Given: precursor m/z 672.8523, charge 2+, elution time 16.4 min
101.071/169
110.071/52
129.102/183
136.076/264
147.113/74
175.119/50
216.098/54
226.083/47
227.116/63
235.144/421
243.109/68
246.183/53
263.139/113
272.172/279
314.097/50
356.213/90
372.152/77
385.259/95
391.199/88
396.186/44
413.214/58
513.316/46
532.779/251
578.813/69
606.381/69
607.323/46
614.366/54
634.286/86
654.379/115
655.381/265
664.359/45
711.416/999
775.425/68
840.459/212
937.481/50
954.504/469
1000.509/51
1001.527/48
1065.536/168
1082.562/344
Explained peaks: 175.119 y1 +R; 272.172 y2 +P; 385.259 y3 +I; 513.316 y4 +Q; 614.366 y5 +T; 711.416 y6 +P; 356.213 y6^2; 840.459 y7 +E; 954.504 y8 +N; 1082.562 y9 +Q; 263.139 b2 +YV; 391.199 b3 +Q; 634.286 b5 +NE; 937.481 y8-NH3; 1065.536 y9-NH3; 532.779 y9-H2O^2; 235.144 a2; 243.109 int. QN; 372.152 int. QNE; 101.071 imm(Q); 136.076 imm(Y)
Putative peptide: YVQNEPTQIPR [confident]
Molecular formula: C59H93N17O19
Monoisotopic mass: 1343.6834 Da
Share of listed intensity explained: 75%
Bond coverage: 9 of 10
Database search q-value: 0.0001
Measured neutral mass: 1343.690 Da
Residues whose order the peaks leave open: Y1-V2

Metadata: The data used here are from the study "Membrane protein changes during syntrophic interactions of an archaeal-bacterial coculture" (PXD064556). Species listed for the study: Nitratidesulfovibrio vulgaris str. Hildenborough and Methanococcus maripaludis S2. Sample details: treatment: monoculture; material: whole cells; medium: CCMA medium, anaerobic, 37 °C; time: stationary phase. Enzymatic digestion was performed using trypsin. Mass spectrometer: Orbitrap Exploris 480. Fragmentation method: HCD.